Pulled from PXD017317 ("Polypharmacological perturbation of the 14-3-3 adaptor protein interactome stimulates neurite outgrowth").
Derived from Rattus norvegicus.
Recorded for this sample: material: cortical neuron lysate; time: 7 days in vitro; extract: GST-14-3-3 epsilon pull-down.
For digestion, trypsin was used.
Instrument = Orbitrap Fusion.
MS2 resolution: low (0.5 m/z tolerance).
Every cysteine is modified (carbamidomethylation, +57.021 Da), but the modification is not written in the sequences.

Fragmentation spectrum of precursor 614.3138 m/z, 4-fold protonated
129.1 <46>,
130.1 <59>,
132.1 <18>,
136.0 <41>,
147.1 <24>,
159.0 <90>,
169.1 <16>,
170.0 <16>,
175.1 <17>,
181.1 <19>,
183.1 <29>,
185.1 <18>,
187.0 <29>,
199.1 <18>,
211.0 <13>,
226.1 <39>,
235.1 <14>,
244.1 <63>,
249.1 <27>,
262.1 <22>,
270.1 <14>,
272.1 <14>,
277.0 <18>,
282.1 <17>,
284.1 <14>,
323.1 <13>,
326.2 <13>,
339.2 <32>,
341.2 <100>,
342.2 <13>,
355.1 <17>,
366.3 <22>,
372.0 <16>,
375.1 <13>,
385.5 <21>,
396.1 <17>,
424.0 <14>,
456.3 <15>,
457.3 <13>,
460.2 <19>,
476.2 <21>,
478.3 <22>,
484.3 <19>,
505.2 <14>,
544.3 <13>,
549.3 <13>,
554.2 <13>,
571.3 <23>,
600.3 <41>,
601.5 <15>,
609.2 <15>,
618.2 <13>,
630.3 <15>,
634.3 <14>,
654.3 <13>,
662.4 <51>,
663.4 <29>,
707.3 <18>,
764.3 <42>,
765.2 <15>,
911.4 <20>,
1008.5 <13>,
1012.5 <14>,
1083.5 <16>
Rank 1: KYIAWPLQGWQATFGGGDHPPK
Posterior probability: 99%
Elemental formula: C117H164N30O29
Calculated mass: 2453.2280 Da
Intensity explained: 47%
Bonds covered: 11 of 21
Taxon: Schistosoma japonicum
Measured neutral mass: 2453.226 Da
Termini: one end was not made by the enzyme
Peak labels:
y1-H2O: 129.1
y1-NH3: 130.1
imm Y: 136.0
y1: 147.1
imm W: 159.0
y2-H2O: 226.1
y2: 244.1
y3: 341.2
y9 2+: 456.3
y4-H2O: 460.2
b4: 476.2
y4: 478.3
b5: 662.4
y7: 707.3
y8: 764.3
y8 M+1: 765.2
y9: 911.4
y10: 1012.5
y11: 1083.5